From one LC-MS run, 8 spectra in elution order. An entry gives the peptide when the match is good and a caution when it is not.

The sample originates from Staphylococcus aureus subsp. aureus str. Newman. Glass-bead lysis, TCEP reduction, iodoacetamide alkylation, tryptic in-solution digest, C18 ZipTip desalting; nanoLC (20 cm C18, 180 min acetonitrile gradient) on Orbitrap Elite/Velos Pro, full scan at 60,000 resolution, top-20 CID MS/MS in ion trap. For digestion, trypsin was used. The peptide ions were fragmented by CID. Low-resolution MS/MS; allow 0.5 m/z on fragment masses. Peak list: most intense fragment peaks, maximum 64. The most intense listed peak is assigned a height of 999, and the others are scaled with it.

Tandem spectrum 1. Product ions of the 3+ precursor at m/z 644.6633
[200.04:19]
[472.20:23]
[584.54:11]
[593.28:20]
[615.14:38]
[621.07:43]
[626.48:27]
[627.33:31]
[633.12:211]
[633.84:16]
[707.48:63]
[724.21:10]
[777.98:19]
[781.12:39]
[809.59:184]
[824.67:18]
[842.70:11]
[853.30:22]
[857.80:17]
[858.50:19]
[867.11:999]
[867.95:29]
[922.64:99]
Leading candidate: AQDGFLDQDK[+8.0142]YDIIFK[+8.0142]
Assignment confidence: good, 90%
Assignments:
[200.04:19] <?>
[472.20:23] <?>
[584.54:11] <?>
[593.28:20] <?>
[615.14:38] <?>
[621.07:43] <y15+++>
[626.48:27] <y5-NH3>
[627.33:31] <?>
[633.12:211] <?>
[633.84:16] <?>
[707.48:63] <y11++>
[724.21:10] <?>
[777.98:19] <?>
[781.12:39] <y12++>
[809.59:184] <y13++>
[824.67:18] <?>
[842.70:11] <?>
[853.30:22] <?>
[857.80:17] <?>
[858.50:19] <?>
[867.11:999] <y14++>
[867.95:29] <?>
[922.64:99] <?>

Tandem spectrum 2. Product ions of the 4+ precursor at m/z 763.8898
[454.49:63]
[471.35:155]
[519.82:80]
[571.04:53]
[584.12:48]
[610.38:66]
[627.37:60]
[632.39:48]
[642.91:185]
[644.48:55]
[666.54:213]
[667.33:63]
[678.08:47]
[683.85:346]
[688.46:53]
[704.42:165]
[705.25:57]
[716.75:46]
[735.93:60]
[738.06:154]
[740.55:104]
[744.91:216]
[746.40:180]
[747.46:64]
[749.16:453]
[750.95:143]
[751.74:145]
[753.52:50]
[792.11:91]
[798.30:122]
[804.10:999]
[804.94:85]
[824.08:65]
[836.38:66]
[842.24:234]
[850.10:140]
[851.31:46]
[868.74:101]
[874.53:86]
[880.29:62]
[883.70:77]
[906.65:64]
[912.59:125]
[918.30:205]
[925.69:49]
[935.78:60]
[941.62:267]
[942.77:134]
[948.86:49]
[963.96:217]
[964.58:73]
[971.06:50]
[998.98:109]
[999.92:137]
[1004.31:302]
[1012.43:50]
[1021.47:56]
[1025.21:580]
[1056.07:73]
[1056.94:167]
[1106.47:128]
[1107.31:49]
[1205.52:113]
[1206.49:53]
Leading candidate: [+26.0157]-QFNNNPTTIAGFHLDTDQAPVLDELKK
Assignment confidence: speculative, 35%
Assignments:
[454.49:63] <?>
[471.35:155] <y8++>
[519.82:80] <?>
[571.04:53] <?>
[584.12:48] <?>
[610.38:66] <?>
[627.37:60] <b5-NH3>
[632.39:48] <y5>
[642.91:185] <y17+++>
[644.48:55] <b5>
[666.54:213] <y18+++ or b12++>
[667.33:63] <?>
[678.08:47] <?>
[683.85:346] <?>
[688.46:53] <?>
[704.42:165] <y19+++>
[705.25:57] <?>
[716.75:46] <?>
[735.93:60] <?>
[738.06:154] <y20+++>
[740.55:104] <?>
[744.91:216] <?>
[746.40:180] <?>
[747.46:64] <?>
[749.16:453] <?>
[750.95:143] <?>
[751.74:145] <?>
[753.52:50] <?>
[792.11:91] <?>
[798.30:122] <?>
[804.10:999] <y22+++>
[804.94:85] <?>
[824.08:65] <?>
[836.38:66] <?>
[842.24:234] <b7 or y23+++>
[850.10:140] <?>
[851.31:46] <?>
[868.74:101] <?>
[874.53:86] <?>
[880.29:62] <?>
[883.70:77] <?>
[906.65:64] <?>
[912.59:125] <?>
[918.30:205] <?>
[925.69:49] <?>
[935.78:60] <?>
[941.62:267] <y8>
[942.77:134] <y8 iso1>
[948.86:49] <?>
[963.96:217] <?>
[964.58:73] <?>
[971.06:50] <?>
[998.98:109] <y18++>
[999.92:137] <?>
[1004.31:302] <?>
[1012.43:50] <?>
[1021.47:56] <?>
[1025.21:580] <?>
[1056.07:73] <?>
[1056.94:167] <b19++>
[1106.47:128] <y20++>
[1107.31:49] <?>
[1205.52:113] <y22++>
[1206.49:53] <?>

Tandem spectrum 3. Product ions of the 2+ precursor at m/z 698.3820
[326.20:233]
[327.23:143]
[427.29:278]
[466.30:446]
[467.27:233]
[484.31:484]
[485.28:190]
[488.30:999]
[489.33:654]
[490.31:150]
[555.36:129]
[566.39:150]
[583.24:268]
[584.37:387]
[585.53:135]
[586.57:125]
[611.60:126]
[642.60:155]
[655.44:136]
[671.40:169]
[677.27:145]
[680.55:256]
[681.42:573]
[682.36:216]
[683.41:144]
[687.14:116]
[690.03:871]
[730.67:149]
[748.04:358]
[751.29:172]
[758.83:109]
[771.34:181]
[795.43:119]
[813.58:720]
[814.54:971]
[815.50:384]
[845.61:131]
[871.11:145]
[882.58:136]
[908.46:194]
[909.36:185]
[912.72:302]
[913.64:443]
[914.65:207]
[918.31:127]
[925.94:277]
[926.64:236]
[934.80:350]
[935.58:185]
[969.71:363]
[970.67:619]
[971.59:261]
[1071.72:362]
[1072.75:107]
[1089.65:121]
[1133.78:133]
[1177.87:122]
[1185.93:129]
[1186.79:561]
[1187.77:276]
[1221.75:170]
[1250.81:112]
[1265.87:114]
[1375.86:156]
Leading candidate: [+26.0157]-IADTGVDPLPLMK
Assignment confidence: good, 85%
Assignments:
[326.20:233] <b3>
[327.23:143] <?>
[427.29:278] <b4>
[466.30:446] <b5-H2O>
[467.27:233] <?>
[484.31:484] <b5>
[485.28:190] <b5 iso1>
[488.30:999] <y4>
[489.33:654] <?>
[490.31:150] <?>
[555.36:129] <?>
[566.39:150] <?>
[583.24:268] <b6>
[584.37:387] <?>
[585.53:135] <?>
[586.57:125] <?>
[611.60:126] <?>
[642.60:155] <?>
[655.44:136] <?>
[671.40:169] <?>
[677.27:145] <?>
[680.55:256] <?>
[681.42:573] <?>
[682.36:216] <?>
[683.41:144] <?>
[687.14:116] <?>
[690.03:871] <?>
[730.67:149] <?>
[748.04:358] <?>
[751.29:172] <?>
[758.83:109] <?>
[771.34:181] <?>
[795.43:119] <b8>
[813.58:720] <y7>
[814.54:971] <?>
[815.50:384] <?>
[845.61:131] <?>
[871.11:145] <?>
[882.58:136] <?>
[908.46:194] <b9>
[909.36:185] <?>
[912.72:302] <y8>
[913.64:443] <?>
[914.65:207] <?>
[918.31:127] <?>
[925.94:277] <?>
[926.64:236] <?>
[934.80:350] <?>
[935.58:185] <?>
[969.71:363] <y9>
[970.67:619] <?>
[971.59:261] <?>
[1071.72:362] <?>
[1072.75:107] <?>
[1089.65:121] <?>
[1133.78:133] <?>
[1177.87:122] <?>
[1185.93:129] <y11>
[1186.79:561] <?>
[1187.77:276] <?>
[1221.75:170] <?>
[1250.81:112] <?>
[1265.87:114] <?>
[1375.86:156] <?>

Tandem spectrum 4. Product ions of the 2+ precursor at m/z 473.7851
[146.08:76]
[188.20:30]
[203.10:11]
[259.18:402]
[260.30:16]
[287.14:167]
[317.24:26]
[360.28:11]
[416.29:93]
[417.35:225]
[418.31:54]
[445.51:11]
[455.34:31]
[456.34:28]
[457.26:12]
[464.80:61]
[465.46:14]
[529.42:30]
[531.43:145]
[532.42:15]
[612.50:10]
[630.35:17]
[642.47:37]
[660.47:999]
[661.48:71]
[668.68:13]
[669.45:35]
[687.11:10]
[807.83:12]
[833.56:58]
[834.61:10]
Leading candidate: none found

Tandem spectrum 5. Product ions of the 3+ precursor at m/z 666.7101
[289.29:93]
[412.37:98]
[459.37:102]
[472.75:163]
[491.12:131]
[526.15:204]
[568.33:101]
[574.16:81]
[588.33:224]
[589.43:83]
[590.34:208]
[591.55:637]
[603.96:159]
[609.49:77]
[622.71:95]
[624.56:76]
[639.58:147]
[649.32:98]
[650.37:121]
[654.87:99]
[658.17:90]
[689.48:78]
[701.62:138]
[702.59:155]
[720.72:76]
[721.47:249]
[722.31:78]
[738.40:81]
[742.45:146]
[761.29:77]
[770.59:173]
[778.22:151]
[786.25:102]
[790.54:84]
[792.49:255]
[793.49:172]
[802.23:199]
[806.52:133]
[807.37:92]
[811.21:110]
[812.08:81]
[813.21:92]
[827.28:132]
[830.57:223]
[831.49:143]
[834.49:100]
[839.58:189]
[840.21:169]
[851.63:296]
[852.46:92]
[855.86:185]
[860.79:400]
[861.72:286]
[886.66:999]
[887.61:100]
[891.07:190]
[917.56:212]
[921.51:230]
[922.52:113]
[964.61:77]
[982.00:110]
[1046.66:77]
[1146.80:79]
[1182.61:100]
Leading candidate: LLPIATAGINIEAMMIGAAK
Assignment confidence: good, 90%
Assignments:
[289.29:93] <y3>
[412.37:98] <?>
[459.37:102] <y5>
[472.75:163] <?>
[491.12:131] <?>
[526.15:204] <?>
[568.33:101] <?>
[574.16:81] <?>
[588.33:224] <?>
[589.43:83] <?>
[590.34:208] <y6>
[591.55:637] <b6-H2O>
[603.96:159] <b12++>
[609.49:77] <b6>
[622.71:95] <?>
[624.56:76] <?>
[639.58:147] <b13++>
[649.32:98] <?>
[650.37:121] <?>
[654.87:99] <?>
[658.17:90] <?>
[689.48:78] <?>
[701.62:138] <?>
[702.59:155] <?>
[720.72:76] <?>
[721.47:249] <y7>
[722.31:78] <y7 iso1>
[738.40:81] <?>
[742.45:146] <?>
[761.29:77] <b15-H2O++>
[770.59:173] <b15++>
[778.22:151] <?>
[786.25:102] <?>
[790.54:84] <?>
[792.49:255] <y8>
[793.49:172] <?>
[802.23:199] <?>
[806.52:133] <?>
[807.37:92] <?>
[811.21:110] <?>
[812.08:81] <?>
[813.21:92] <?>
[827.28:132] <b16++>
[830.57:223] <?>
[831.49:143] <?>
[834.49:100] <?>
[839.58:189] <?>
[840.21:169] <?>
[851.63:296] <?>
[852.46:92] <?>
[855.86:185] <b17++>
[860.79:400] <?>
[861.72:286] <?>
[886.66:999] <y18++>
[887.61:100] <?>
[891.07:190] <b18++>
[917.56:212] <?>
[921.51:230] <y9>
[922.52:113] <y9 iso1>
[964.61:77] <b10>
[982.00:110] <?>
[1046.66:77] <?>
[1146.80:79] <?>
[1182.61:100] <?>

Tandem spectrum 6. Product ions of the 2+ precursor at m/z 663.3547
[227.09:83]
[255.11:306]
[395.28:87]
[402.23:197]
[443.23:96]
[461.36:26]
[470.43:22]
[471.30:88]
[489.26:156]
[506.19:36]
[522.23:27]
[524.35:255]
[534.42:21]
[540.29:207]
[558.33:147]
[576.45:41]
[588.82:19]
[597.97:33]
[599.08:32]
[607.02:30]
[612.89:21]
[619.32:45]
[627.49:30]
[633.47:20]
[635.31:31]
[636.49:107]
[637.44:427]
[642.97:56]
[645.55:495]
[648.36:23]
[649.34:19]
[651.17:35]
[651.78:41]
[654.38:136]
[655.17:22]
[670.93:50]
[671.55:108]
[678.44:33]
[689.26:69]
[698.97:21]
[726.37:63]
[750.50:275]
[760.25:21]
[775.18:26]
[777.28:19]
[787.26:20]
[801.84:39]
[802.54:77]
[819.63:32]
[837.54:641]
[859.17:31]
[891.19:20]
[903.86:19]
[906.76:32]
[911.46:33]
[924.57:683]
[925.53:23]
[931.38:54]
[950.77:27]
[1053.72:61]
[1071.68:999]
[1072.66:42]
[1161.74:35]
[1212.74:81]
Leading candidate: unassigned

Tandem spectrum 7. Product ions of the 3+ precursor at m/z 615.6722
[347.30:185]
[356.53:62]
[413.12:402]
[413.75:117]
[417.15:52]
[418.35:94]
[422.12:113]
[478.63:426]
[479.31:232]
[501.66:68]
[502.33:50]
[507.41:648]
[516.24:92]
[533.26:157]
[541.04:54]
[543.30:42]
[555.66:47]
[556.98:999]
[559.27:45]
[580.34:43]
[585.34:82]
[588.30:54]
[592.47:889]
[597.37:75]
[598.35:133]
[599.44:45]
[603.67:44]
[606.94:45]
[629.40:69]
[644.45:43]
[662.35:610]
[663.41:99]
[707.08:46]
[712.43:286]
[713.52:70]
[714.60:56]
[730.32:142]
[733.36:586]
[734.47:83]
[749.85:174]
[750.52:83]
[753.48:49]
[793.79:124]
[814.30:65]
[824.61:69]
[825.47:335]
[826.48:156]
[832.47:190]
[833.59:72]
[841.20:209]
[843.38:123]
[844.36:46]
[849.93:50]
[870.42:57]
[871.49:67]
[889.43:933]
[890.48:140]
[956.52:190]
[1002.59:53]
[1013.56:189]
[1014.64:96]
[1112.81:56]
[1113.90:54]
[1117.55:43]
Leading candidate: [+26.0157]-FGADVITILGVAEDASIK
Assignment confidence: fair, 75%
Assignments:
[347.30:185] <y3>
[356.53:62] <?>
[413.12:402] <?>
[413.75:117] <?>
[417.15:52] <b4>
[418.35:94] <y4>
[422.12:113] <?>
[478.63:426] <b9++>
[479.31:232] <?>
[501.66:68] <y10++>
[502.33:50] <?>
[507.41:648] <b10++>
[516.24:92] <b5>
[533.26:157] <y5>
[541.04:54] <?>
[543.30:42] <?>
[555.66:47] <?>
[556.98:999] <b11++>
[559.27:45] <?>
[580.34:43] <?>
[585.34:82] <?>
[588.30:54] <?>
[592.47:889] <b12++>
[597.37:75] <?>
[598.35:133] <?>
[599.44:45] <?>
[603.67:44] <?>
[606.94:45] <?>
[629.40:69] <b6>
[644.45:43] <?>
[662.35:610] <y6>
[663.41:99] <y6 iso1>
[707.08:46] <?>
[712.43:286] <b7-H2O>
[713.52:70] <b7-H2O iso1>
[714.60:56] <?>
[730.32:142] <b7>
[733.36:586] <y7>
[734.47:83] <y7 iso1>
[749.85:174] <b15++>
[750.52:83] <?>
[753.48:49] <?>
[793.79:124] <b16++>
[814.30:65] <?>
[824.61:69] <?>
[825.47:335] <b8-H2O>
[826.48:156] <b8-H2O iso1>
[832.47:190] <y8>
[833.59:72] <y8 iso1>
[841.20:209] <b17-H2O++>
[843.38:123] <b8>
[844.36:46] <b8 iso1>
[849.93:50] <b17++>
[870.42:57] <?>
[871.49:67] <?>
[889.43:933] <y9>
[890.48:140] <y9 iso1>
[956.52:190] <b9>
[1002.59:53] <y10>
[1013.56:189] <b10>
[1014.64:96] <b10 iso1>
[1112.81:56] <?>
[1113.90:54] <?>
[1117.55:43] <?>

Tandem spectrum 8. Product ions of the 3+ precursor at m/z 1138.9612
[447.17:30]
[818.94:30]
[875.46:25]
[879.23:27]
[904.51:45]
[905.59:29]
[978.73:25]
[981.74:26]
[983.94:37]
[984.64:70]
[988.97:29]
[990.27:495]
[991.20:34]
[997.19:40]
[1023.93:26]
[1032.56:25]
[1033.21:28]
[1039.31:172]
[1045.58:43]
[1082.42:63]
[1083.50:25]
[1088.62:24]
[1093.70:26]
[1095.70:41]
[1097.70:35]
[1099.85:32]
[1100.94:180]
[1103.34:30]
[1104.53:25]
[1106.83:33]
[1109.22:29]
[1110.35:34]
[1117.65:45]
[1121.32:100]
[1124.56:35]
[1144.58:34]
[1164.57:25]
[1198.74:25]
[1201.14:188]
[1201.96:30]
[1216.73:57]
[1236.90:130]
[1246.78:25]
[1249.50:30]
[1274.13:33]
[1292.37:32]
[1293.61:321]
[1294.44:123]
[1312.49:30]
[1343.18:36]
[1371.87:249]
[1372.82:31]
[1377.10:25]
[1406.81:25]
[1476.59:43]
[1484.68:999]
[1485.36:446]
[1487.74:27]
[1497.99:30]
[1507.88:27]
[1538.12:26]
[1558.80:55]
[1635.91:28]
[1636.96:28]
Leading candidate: GNQFPEGVNALSPQIIIGAQ[+0.9840]YIQAAGVAFALKK
Assignment confidence: tentative, 60%
Could also be: GNQFPEGVNALSPQ[+0.9840]IIIGAQYIQAAGVAFALKK (speculative, 15%); GNQFPEGVNALSPQIIIGAQYIQ[+0.9840]AAGVAFALKK (speculative, 10%)
Assignments (best match):
[447.17:30] <b4>
[818.94:30] <?>
[875.46:25] <y17++>
[879.23:27] <?>
[904.51:45] <y9>
[905.59:29] <y9 iso1>
[978.73:25] <?>
[981.74:26] <?>
[983.94:37] <?>
[984.64:70] <?>
[988.97:29] <?>
[990.27:495] <y29+++>
[991.20:34] <?>
[997.19:40] <?>
[1023.93:26] <?>
[1032.56:25] <?>
[1033.21:28] <?>
[1039.31:172] <y30+++>
[1045.58:43] <?>
[1082.42:63] <?>
[1083.50:25] <?>
[1088.62:24] <?>
[1093.70:26] <?>
[1095.70:41] <?>
[1097.70:35] <?>
[1099.85:32] <?>
[1100.94:180] <y21++>
[1103.34:30] <?>
[1104.53:25] <?>
[1106.83:33] <?>
[1109.22:29] <?>
[1110.35:34] <?>
[1117.65:45] <?>
[1121.32:100] <?>
[1124.56:35] <?>
[1144.58:34] <y22++>
[1164.57:25] <?>
[1198.74:25] <y12-H2O>
[1201.14:188] <y23++>
[1201.96:30] <?>
[1216.73:57] <y12>
[1236.90:130] <y24++>
[1246.78:25] <?>
[1249.50:30] <?>
[1274.13:33] <?>
[1292.37:32] <?>
[1293.61:321] <y25++ or b13-H2O>
[1294.44:123] <?>
[1312.49:30] <?>
[1343.18:36] <y26++>
[1371.87:249] <y27++>
[1372.82:31] <?>
[1377.10:25] <?>
[1406.81:25] <?>
[1476.59:43] <?>
[1484.68:999] <y29++>
[1485.36:446] <?>
[1487.74:27] <?>
[1497.99:30] <?>
[1507.88:27] <?>
[1538.12:26] <?>
[1558.80:55] <?>
[1635.91:28] <?>
[1636.96:28] <?>